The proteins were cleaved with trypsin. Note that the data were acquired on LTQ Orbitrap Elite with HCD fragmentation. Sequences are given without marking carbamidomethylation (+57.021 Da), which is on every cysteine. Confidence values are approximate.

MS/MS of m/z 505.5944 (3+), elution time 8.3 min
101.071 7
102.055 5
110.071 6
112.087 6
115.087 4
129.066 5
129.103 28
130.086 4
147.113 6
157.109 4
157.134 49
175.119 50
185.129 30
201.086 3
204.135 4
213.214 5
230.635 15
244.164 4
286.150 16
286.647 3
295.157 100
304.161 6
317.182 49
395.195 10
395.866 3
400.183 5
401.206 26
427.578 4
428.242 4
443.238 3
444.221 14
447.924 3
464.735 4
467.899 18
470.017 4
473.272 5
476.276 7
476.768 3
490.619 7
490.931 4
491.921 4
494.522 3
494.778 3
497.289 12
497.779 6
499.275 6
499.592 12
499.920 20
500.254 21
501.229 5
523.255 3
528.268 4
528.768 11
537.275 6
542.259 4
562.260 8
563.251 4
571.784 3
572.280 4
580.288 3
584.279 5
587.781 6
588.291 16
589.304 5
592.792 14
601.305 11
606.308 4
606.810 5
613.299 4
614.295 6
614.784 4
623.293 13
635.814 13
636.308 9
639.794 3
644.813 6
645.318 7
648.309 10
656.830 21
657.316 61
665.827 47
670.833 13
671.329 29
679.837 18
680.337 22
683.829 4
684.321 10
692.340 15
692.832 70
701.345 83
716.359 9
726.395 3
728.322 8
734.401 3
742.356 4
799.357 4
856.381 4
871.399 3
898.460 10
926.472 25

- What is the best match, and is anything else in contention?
  LAEQQRAEERER (prob. 99%)

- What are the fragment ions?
  Imm-Q = 101.071 | Imm-E = 102.055 | Imm-R-NH3 = 112.087 | y1-H2O = 157.109 | a2 = 157.134 | y1 = 175.119 | b2 = 185.129 | int AE = 201.086 | y3²⁺ = 230.635 | y2-H2O = 286.150 | y4-NH3²⁺ = 286.647 | y4²⁺ = 295.157 | y2 = 304.161 | y6²⁺ = 395.195 | y9³⁺ = 401.206 | y3-NH3 = 443.238 | y10³⁺ = 444.221 | y7-NH3²⁺ = 464.735 | y11³⁺ = 467.899 | parent-H2O³⁺ = 499.592 | parent-NH3³⁺ = 499.920 | parent-NH3³⁺ 13C = 500.254 | y8-NH3²⁺ = 528.768 | y8²⁺ = 537.275 | y4-NH3 = 572.280 | y4 = 589.304 | y9-NH3²⁺ = 592.792 | y9²⁺ = 601.305 | b10²⁺ = 606.308 | b10²⁺ 13C = 606.810 | y10-H2O²⁺ = 656.830 | y10-NH3²⁺ = 657.316 | y10²⁺ = 665.827 | b11²⁺ = 670.833 | y11-H2O²⁺ = 692.340 | y11-NH3²⁺ = 692.832 | y11²⁺ = 701.345 | b6 = 726.395 | b8 = 926.472